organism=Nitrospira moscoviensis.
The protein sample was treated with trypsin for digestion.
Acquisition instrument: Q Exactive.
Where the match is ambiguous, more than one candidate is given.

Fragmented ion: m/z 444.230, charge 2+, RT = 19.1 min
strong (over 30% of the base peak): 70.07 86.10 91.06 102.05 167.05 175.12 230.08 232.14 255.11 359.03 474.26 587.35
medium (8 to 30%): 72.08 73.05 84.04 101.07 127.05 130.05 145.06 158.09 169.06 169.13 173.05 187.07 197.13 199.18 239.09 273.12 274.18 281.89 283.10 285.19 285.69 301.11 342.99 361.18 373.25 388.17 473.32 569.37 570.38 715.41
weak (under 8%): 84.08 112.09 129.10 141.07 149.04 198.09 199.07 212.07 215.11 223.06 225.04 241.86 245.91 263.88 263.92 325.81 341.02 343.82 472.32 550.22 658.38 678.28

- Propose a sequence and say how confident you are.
  GN(deam)GAIIEGR
Est. probability: 0.98

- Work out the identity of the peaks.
  86.10 -> imm(L/I) | 474.26 -> y4 | 587.35 -> y5 | 232.14 -> y2 | 230.08 -> b3 | 175.12 -> y1 | 102.05 -> imm(E) | 173.05 -> b2 | 361.18 -> y3 | 273.12 -> a4 | 84.04 -> imm(E-H2O) | 301.11 -> b4 | 283.10 -> b4-H2O | 158.09 -> y1-NH3 | 145.06 -> a2 | 715.41 -> y7 | 112.09 -> imm(R-NH3) | 215.11 -> y2-NH3 | 658.38 -> y6 | 212.07 -> b3-H2O

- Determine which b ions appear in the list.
  b2, b3 and b4.

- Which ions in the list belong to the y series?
  y1, y2, y3, y4, y5, y6 and y7.

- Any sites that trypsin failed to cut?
  Zero missed sites.

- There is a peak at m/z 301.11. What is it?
  m/z 301.11 is assigned as b4, that is, the first 4 residues (GNGA), charge 1+.